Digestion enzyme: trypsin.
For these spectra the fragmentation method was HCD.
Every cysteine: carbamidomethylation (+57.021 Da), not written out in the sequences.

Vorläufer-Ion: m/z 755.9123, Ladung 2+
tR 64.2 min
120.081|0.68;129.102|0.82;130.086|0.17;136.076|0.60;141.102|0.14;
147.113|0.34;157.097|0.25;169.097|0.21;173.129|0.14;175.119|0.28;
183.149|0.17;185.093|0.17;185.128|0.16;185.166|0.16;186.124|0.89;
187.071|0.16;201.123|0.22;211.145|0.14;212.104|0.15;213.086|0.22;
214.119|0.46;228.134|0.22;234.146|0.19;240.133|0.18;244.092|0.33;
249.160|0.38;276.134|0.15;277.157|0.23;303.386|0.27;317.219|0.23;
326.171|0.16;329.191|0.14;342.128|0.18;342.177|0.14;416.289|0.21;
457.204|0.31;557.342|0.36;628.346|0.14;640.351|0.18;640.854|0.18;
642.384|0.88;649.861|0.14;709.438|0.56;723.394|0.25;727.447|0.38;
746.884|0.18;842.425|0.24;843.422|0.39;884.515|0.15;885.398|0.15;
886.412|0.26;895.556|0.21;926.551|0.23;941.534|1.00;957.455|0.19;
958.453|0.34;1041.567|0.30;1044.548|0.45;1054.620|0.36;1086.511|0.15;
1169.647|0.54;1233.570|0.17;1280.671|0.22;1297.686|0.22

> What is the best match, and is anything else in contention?
NVQDLGELPEVGLK (confident)

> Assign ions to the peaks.
* 147.113 = y(1) +K
* 317.219 = y(3) +GL
* 416.289 = y(4) +V
* 642.384 = y(6) +PE
* 884.515 = y(8) +EL
* 941.534 = y(9) +G
* 1054.620 = y(10) +L
* 1169.647 = y(11) +D
* 1297.686 = y(12) +Q
* 214.119 = b(2) +NV
* 342.177 = b(3) +Q
* 457.204 = b(4) +D
* 129.102 = y(1)-H2O
* 130.086 = y(1)-NH3
* 1280.671 = y(12)-NH3
* 640.351 = y(12)-H2O++
* 186.124 = a(2)
* 326.171 = internal PEV
* 640.854 = y(12)-H2O++ isotope

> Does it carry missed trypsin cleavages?
There are none.